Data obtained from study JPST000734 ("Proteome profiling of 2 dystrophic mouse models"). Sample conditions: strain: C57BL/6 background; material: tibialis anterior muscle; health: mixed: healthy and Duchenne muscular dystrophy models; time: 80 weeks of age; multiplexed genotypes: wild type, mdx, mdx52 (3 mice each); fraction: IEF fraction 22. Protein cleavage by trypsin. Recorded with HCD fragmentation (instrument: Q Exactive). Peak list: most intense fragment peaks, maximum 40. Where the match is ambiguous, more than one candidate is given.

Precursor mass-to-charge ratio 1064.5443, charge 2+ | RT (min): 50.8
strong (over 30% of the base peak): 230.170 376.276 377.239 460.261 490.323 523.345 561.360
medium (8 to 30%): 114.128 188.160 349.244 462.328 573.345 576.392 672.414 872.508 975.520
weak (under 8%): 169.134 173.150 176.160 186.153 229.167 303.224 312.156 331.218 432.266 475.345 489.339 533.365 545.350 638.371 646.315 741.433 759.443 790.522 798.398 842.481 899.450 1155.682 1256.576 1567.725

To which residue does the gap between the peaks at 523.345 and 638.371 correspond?
The step is 115.026; aspartate (D) has residue mass 115.027 and matches it.

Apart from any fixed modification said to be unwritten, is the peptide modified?
Yes. On the peptide: a TMT 6/10/11-plex tag on the N-terminus, carbamidomethylation on C11 and a TMT 6/10/11-plex tag on K14.

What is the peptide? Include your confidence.
(+229.16)-FLAPVDENNTC(+57.02)DFK(+229.16)
P(correct): 0.99
Also possible: -

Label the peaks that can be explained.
{"y1 +K(+229.16)": 376.276, "y2 +F": 523.345, "y3 +D": 638.371, "y4 +C(+57.02)": 798.398, "y5 +T": 899.450, "y8 +ENN": 1256.576, "y11 +PVD": 1567.725, "b1 +(+229.16)-F": 377.239, "b2 +L": 490.323, "b3 +A": 561.360, "b6 +PVD": 872.508, "a1": 349.244, "a2": 462.328, "a3": 533.365, "internal PVD": 312.156, "cleaved tag": 230.170}

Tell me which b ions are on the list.
b1, b2, b3 and b6.

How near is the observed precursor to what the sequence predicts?
The calculated m/z equals 1064.5429; accordingly, the error equals +1.3 ppm.